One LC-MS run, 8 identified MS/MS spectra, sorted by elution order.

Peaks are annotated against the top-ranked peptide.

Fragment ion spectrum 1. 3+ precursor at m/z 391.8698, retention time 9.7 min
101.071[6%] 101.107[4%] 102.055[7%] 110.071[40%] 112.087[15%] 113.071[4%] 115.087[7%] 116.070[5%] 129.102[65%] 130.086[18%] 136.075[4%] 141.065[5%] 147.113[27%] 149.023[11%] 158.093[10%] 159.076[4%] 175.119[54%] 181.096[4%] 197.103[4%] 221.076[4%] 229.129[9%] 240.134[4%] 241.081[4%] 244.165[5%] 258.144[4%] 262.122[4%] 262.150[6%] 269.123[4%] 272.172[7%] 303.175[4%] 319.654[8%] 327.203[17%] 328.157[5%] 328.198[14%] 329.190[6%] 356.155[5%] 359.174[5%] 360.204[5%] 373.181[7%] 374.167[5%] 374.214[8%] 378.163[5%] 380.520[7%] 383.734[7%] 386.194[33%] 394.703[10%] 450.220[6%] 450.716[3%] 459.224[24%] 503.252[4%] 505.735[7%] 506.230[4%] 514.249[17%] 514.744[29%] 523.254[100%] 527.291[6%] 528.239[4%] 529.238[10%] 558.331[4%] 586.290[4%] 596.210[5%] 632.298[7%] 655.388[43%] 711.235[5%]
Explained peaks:
175.119 y1
303.175 y2
374.214 y3
503.252 y4
632.298 y5
394.703 y6++
459.224 y7++
523.254 y8++
158.093 y1-NH3
450.220 y7-H2O++
450.716 y7-NH3++
514.249 y8-H2O++
514.744 y8-NH3++
240.134 b2-NH3
101.107 a1
386.194 precursor-NH3+++
101.071 immonium Q
102.055 immonium E
112.087 immonium R-NH3
Proposed sequence: KQEREEAQR (high)
Mods: none
Calculated monoisotopic mass: 1172.5898 Da
Mass error: -1.9 ppm

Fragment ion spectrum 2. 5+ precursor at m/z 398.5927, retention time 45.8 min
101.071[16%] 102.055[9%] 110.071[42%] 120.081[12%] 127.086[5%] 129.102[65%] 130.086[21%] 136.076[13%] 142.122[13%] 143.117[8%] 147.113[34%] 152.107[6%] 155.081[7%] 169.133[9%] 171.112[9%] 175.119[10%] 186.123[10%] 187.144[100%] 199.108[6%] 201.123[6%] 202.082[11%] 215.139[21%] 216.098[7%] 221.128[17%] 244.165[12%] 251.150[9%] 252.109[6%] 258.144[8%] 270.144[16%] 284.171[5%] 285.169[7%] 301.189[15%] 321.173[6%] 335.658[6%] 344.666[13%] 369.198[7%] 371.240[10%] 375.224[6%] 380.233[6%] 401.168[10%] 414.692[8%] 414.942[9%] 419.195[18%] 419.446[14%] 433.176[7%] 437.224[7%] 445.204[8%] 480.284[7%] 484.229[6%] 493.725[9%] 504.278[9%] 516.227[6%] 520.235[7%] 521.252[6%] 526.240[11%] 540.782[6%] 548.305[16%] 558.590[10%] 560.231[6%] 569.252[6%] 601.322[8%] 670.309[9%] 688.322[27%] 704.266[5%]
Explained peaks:
147.113 y1
284.171 y2
688.322 y5
344.666 y5++
437.224 y7++
526.240 y14+++
558.590 y15+++
215.139 b2
129.102 y1-H2O
130.086 y1-NH3
187.144 a2
252.109 internal GGH
102.055 immonium E
110.071 immonium H
120.081 immonium F
Proposed sequence: TLTPGGHAEHDGKPFC(cam)HK (fairly high)
Mods: carbamidomethylation on C16
Calculated monoisotopic mass: 1987.9323 Da
Mass error: -2.6 ppm

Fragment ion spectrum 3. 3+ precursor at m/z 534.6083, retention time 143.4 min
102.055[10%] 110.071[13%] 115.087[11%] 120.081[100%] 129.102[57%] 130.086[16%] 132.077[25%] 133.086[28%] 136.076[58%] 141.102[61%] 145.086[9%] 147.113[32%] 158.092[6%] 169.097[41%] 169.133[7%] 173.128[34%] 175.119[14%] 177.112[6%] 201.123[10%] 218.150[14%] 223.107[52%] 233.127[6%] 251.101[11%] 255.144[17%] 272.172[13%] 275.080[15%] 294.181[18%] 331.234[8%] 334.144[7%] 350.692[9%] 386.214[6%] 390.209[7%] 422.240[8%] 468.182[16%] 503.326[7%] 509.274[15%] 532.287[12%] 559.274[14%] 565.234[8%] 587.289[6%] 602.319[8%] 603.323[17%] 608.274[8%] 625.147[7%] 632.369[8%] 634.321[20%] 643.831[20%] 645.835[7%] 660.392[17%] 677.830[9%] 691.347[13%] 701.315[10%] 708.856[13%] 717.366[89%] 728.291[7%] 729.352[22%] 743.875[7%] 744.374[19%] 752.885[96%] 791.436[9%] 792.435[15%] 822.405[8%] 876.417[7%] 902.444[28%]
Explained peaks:
175.119 y1
272.172 y2
386.214 y3
691.347 y6
902.444 y8
587.289 y10++
643.831 y11++
717.366 y12++
752.885 y13++
169.097 b2
350.692 b6++
158.092 y1-NH3
255.144 y2-NH3
708.856 y12-NH3++
743.875 y13-H2O++
744.374 y13-NH3++
390.209 b7-H2O++
141.102 a2
532.287 internal FLRD
120.081 immonium F
Proposed sequence: PAFLRDPNGTFNPR (high)
Mods: none
Calculated monoisotopic mass: 1600.8110 Da
Mass error: -5.0 ppm

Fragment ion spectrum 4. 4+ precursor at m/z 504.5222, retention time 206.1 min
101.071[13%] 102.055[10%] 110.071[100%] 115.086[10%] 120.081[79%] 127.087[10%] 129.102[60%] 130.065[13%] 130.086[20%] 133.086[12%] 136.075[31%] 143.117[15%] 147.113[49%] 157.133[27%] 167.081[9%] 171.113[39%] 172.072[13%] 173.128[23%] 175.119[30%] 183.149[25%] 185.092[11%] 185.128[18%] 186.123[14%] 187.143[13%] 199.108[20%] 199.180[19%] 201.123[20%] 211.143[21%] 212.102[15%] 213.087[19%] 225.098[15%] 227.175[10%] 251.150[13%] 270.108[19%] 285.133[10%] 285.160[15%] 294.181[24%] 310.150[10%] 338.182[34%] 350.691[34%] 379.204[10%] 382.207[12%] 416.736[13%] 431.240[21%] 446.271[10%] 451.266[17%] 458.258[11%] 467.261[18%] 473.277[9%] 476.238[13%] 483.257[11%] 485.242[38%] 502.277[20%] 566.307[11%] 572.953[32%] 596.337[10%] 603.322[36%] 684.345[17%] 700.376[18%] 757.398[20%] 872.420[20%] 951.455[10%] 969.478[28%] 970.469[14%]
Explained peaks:
147.113 y1
294.181 y2
431.240 y3
502.277 y4
603.322 y5
700.376 y6
350.691 y6++
757.398 y7
379.204 y7++
872.420 y8
969.478 y9
485.242 y9++
199.108 b2
483.257 b5
596.337 b6
467.261 b9++
129.102 y1-H2O
130.086 y1-NH3
476.238 y9-H2O++
458.258 b9-H2O++
171.113 a2
172.072 internal NG
173.128 internal LS-CO
183.149 internal LP-CO
185.092 internal PN(deam)-CO
199.180 internal LI-CO
201.123 internal LS
211.143 internal LP
212.102 internal PN
213.087 internal PN(deam)
225.098 internal SH
227.175 internal LI
251.150 internal HL
270.108 internal PN(deam)G
285.133 internal HF
310.150 internal TAH
338.182 internal LSH
382.207 internal PNGL
451.266 internal ILSH
110.071 immonium H
120.081 immonium F
Proposed sequence: TPNGLILSHLPN(deam)GPTAHFK (high)
Mods: deamidation on N12
Calculated monoisotopic mass: 2014.0636 Da
Mass error: -1.9 ppm

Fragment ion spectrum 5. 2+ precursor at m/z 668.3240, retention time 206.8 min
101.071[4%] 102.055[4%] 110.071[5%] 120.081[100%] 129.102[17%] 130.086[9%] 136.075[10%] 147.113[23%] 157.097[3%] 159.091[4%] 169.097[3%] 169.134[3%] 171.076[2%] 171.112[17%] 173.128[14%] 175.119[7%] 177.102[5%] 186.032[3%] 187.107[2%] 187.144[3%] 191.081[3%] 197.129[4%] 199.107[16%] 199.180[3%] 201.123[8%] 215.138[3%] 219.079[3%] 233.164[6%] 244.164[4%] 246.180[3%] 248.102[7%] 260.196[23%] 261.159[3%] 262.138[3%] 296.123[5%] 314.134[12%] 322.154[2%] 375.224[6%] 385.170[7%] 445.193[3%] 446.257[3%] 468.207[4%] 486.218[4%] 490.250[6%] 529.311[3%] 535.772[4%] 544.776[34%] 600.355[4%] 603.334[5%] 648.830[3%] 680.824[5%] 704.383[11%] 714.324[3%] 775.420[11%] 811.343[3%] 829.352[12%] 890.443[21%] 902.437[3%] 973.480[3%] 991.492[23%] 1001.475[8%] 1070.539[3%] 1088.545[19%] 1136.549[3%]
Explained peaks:
147.113 y1
260.196 y2
375.224 y3
490.250 y4
603.334 y5
704.383 y6
775.420 y7
890.443 y8
991.492 y9
1088.545 y10
544.776 y10++
248.102 b2
129.102 y1-H2O
130.086 y1-NH3
973.480 y9-H2O
1070.539 y10-H2O
535.772 y10-H2O++
171.112 internal PT-CO
187.144 internal TL-CO
197.129 internal TL-H2O
199.107 internal PT
215.138 internal TL
296.123 internal PTD-H2O
314.134 internal PTD
385.170 internal PTDA
445.193 internal TLDD
486.218 internal PTDAT
120.081 immonium F
Proposed sequence: (carb)-GFPTDATLDDIK (high)
Mods: carbamylation on the N-terminus
Calculated monoisotopic mass: 1334.6354 Da
Mass error: -1.5 ppm

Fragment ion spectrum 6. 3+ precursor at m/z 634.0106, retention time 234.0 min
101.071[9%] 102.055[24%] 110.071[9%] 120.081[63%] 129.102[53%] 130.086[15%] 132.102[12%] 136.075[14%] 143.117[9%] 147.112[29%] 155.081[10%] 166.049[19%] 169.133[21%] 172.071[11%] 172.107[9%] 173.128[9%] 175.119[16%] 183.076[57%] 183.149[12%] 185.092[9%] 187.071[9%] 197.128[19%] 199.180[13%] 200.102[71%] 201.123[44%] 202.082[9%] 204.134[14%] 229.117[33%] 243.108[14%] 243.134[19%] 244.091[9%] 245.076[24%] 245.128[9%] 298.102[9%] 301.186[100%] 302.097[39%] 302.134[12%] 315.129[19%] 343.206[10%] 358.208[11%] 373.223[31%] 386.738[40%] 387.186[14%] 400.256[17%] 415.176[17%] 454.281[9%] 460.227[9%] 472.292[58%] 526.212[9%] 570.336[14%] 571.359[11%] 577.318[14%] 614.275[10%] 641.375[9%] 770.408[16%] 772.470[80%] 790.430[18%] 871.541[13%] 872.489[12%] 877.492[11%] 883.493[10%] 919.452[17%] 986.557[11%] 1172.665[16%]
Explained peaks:
147.112 y1
204.134 y2
301.186 y3
400.256 y4
772.470 y7
386.738 y7++
871.541 y8
1172.665 y11
200.102 b2
315.129 b3
614.275 b6
129.102 y1-H2O
130.086 y1-NH3
183.076 b2-NH3
298.102 b3-NH3
172.107 a2
155.081 internal PG
169.133 internal VP-CO
173.128 internal LS-CO
187.071 internal EG
197.128 internal VP
201.123 internal LS
244.091 internal QD
245.076 internal DE
245.128 internal PF
302.097 internal DEG
302.134 internal SDV
373.223 internal PFK
472.292 internal VPFK
101.071 immonium Q
102.055 immonium E
120.081 immonium F
Proposed sequence: AQDEGLLSDVVPFKVPGK isolated at M+1 (fairly high)
Mods: none
Calculated monoisotopic mass: 1898.0149 Da

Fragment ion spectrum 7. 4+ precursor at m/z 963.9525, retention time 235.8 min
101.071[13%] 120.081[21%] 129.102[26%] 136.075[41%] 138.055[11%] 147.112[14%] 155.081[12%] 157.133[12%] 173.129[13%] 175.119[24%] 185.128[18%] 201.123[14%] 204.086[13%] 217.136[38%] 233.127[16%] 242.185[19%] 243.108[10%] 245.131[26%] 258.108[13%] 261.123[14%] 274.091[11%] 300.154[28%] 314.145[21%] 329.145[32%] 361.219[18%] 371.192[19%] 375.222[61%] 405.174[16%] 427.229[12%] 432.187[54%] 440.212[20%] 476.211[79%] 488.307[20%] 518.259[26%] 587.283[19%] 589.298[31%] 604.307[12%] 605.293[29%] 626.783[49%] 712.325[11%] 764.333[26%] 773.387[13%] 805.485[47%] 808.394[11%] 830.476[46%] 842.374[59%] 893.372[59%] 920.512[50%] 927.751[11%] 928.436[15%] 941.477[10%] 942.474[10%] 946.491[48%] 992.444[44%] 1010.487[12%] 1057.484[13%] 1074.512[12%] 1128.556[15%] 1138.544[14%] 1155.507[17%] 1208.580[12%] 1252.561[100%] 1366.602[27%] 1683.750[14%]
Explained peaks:
175.119 y1
361.219 y3
604.307 y5
764.333 y6
893.372 y7
992.444 y8
1155.507 y9
1252.561 y10
626.783 y10++
1366.602 y11
1683.750 y14
842.374 y14++
185.128 b2
300.154 b3
371.192 b4
518.259 b5
605.293 b6
773.387 b8
1074.512 b11
587.283 b6-H2O
941.477 b10-H2O
157.133 a2
155.081 internal PG
233.127 internal PY-CO
243.108 internal NQ
258.108 internal ADA
261.123 internal PY
314.145 internal NAQ
329.145 internal VDN
405.174 internal ADAF
427.229 internal QLNA
432.187 internal NPGY
101.071 immonium Q
120.081 immonium F
136.075 immonium Y
942.474 b10-H2O iso1
Proposed sequence: IADAFSPASVDNQLNAQLAAGNPGYNPYVEC(cam)QDSVR isolated at M+1 (fairly high)
Mods: carbamidomethylation on C31
Calculated monoisotopic mass: 3850.7857 Da

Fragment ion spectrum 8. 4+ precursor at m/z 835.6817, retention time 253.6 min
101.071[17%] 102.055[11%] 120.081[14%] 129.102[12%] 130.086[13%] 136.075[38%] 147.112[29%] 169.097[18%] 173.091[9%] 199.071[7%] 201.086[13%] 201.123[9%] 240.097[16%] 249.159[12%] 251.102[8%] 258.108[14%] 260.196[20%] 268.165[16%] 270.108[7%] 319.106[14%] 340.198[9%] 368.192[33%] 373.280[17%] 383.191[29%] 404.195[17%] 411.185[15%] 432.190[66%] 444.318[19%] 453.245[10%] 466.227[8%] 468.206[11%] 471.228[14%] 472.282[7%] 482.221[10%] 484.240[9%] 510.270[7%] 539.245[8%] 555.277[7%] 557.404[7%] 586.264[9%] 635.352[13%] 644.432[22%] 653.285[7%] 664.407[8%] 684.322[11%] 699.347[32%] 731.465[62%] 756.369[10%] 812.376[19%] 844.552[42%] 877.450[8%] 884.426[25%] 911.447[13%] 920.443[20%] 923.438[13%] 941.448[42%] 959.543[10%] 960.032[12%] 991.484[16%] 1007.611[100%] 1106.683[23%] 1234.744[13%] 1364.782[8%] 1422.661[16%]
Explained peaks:
147.112 y1
260.196 y2
373.280 y3
444.318 y4
557.404 y5
644.432 y6
731.465 y7
844.552 y8
1007.611 y9
1106.683 y10
1234.744 y11
432.190 b5
586.264 b7
699.347 b8
756.369 b9
884.426 b10
941.448 b11
1422.661 b16
129.102 y1-H2O
130.086 y1-NH3
368.192 b5-CH4SO
635.352 b8-CH4SO
877.450 b11-CH4SO
923.438 b11-H2O
404.195 a5
169.097 internal AP
173.091 internal TA
201.086 internal AE
201.123 internal IS
240.097 internal EQ-H2O
258.108 internal EQ
268.165 internal PGL
319.106 internal GGGM(ox)
383.191 internal PAVD
411.185 internal PPTD
453.245 internal PGLGQ
482.221 internal PPTDA
484.240 internal PAVDT
555.277 internal PAVDTA
101.071 immonium Q
102.055 immonium E
136.075 immonium Y
Proposed sequence: LGGGM(ox)PGLGQGPPTDAPAVDTAEQVYISSLALLK (high)
Mods: oxidation on M5
Calculated monoisotopic mass: 3338.7068 Da
Mass error: -2.7 ppm

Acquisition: Organism: Homo sapiens. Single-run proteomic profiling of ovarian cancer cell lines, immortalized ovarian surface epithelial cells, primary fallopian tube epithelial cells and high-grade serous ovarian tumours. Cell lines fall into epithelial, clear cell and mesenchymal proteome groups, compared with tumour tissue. Sample conditions: material: cell line; strain: PEO4. Proteolysis was carried out with trypsin. Fragmented by HCD.